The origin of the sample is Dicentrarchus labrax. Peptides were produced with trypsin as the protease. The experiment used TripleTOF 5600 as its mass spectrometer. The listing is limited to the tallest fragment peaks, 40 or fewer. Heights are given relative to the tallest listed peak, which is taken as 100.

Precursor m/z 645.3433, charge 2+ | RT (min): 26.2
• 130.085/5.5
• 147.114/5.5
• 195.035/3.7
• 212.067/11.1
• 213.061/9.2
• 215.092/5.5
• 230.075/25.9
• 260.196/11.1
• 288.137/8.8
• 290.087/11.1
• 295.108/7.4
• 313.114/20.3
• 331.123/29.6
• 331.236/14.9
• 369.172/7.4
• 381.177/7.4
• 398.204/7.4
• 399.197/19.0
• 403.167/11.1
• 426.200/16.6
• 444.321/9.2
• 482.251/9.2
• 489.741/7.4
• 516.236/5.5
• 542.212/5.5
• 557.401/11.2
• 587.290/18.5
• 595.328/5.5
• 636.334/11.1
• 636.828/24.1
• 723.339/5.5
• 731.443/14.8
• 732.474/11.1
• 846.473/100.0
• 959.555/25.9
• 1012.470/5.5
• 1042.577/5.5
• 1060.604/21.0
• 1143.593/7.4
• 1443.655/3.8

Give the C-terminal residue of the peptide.
Lysine [K].

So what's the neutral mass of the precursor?
Evaluating 2 × (m/z − 1.00728) gives 1288.672 Da.

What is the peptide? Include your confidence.
- DNTIDC(+71.04)IIAIK (0.99)

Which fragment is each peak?
- y1-NH3, 130.085
- y1, 147.114
- b2-H2O, 212.067
- b2, 230.075
- y2, 260.196
- internal-C(+71.04)I, 288.137
- b3-H2O, 313.114
- b3, 331.123
- y3, 331.236
- internal-IDC(+71.04), 403.167
- b4-H2O, 426.200
- y4, 444.321
- b5-NH3, 542.212
- y5, 557.401
- precursor-H2O²⁺, 636.334
- precursor-NH3²⁺, 636.828
- y6, 731.443
- y7, 846.473
- y8, 959.555
- b9-H2O, 1012.470
- y9-H2O, 1042.577
- y9, 1060.604
- b10, 1143.593

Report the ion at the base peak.
Ion y7 is the peak at m/z 846.473: the last 7 residues (DCIIAIK), charge 1+.

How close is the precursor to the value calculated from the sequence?
The calculated m/z comes out at 645.3421, for an error of +1.8 ppm.

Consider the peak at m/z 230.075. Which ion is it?
That's b2 at m/z 230.075, in other words the first 2 residues (DN), charge 1+.